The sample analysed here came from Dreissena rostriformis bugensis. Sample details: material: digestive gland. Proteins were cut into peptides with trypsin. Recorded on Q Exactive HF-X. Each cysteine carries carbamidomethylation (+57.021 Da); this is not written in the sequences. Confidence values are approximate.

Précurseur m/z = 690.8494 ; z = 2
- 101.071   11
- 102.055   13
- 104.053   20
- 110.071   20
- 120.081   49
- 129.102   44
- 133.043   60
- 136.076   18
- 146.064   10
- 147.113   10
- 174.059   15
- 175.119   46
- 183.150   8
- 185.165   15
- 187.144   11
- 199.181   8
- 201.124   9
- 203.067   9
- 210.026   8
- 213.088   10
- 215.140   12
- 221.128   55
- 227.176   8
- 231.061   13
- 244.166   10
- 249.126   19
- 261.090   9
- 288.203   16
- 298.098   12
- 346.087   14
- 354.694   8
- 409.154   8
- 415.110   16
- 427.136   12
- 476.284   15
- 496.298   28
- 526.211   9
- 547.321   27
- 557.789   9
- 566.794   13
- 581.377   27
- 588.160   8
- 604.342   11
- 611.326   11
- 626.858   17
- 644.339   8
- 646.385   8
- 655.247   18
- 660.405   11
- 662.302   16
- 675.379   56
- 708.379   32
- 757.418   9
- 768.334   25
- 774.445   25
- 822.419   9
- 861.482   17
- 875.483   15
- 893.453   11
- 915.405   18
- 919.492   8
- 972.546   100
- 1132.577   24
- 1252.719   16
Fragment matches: y1 +R 175.119, y2 +L 288.203, y5 +GTT 547.321, y6 +L 660.405, y7 +N 774.445, y9 +PT 972.546, y10 +C 1132.577, y10^2 566.794, b2 +TF 249.126, b3 +C 409.154, y7-17 757.418, y10-18^2 557.789, a2 221.128, immonium F 120.081, immonium C(cam) 133.043
Possible identities:
  TFCPTNLGTTLR	0.99
Modified residues: only the fixed ones; Molecular formula: C59H97N17O19S; Monoisotopic mass: 1379.6867 Da; Precursor error: -1.8 ppm; Cleavages seen: 7 of 11; Measured neutral mass: 1379.684 Da